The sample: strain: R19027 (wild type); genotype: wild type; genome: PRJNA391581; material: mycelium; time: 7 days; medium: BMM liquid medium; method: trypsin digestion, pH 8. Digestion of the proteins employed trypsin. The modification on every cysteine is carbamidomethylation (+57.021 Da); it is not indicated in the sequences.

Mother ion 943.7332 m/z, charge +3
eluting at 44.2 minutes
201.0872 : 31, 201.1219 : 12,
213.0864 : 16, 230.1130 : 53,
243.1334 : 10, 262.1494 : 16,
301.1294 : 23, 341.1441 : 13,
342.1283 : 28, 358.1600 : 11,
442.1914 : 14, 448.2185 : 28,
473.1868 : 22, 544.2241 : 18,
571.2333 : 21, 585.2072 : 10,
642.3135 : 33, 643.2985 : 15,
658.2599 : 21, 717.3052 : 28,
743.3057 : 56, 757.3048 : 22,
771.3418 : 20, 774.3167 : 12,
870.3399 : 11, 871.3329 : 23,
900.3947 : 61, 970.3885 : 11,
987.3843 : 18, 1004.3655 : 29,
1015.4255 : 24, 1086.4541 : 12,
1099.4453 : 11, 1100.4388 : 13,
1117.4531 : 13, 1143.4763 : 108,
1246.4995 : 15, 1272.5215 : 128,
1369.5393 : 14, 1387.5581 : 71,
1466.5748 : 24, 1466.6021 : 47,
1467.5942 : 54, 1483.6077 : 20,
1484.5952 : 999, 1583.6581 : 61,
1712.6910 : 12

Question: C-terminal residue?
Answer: The residue is arginine (R).

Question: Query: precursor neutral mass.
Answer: Neutral mass: 2828.178 Da; formula: (m/z − 1.00728) × 3.

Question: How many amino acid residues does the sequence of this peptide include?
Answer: Its length is 26 residues.

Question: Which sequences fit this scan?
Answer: SAAETENADDIEVPN[Deamidated]EGADEEGHWSR
P(correct): 98%
Also possible: nothing close

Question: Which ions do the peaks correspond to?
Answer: {"201.0872": "internal AE", "213.0864": "internal PN[Deamidated]", "230.1130": "b3", "243.1334": "internal IE", "262.1494": "y2", "341.1441": "b4-H2O", "342.1283": "internal PN[Deamidated]E", "358.1600": "internal DIE", "442.1914": "b5-H2O", "473.1868": "internal DDIE", "571.2333": "b6-H2O", "642.3135": "y5", "757.3048": "b8-NH3", "771.3418": "y6", "774.3167": "b8", "871.3329": "b9-H2O", "900.3947": "y7", "1004.3655": "b10", "1015.4255": "y8", "1086.4541": "y9", "1099.4453": "b11-H2O", "1100.4388": "b11-NH3", "1117.4531": "b11", "1143.4763": "y10", "1246.4995": "b12", "1272.5215": "y11", "1369.5393": "y12-H2O", "1387.5581": "y12", "1466.6021": "y13-H2O", "1467.5942": "y13-NH3", "1484.5952": "y13", "1583.6581": "y14", "1712.6910": "y15"}

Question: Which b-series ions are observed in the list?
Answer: b3, b8, b10, b11 and b12.

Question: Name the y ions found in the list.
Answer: y2, y5, y6, y7, y8, y9, y10, y11, y12, y13, y14 and y15.

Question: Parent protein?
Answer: Translation machinery-associated protein 20 (SMACR_03761, A0A8S8ZH57), residues 137 to 162.

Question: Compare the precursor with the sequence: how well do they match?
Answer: The calculated value is m/z 943.7288, and the resulting error is +4.7 ppm.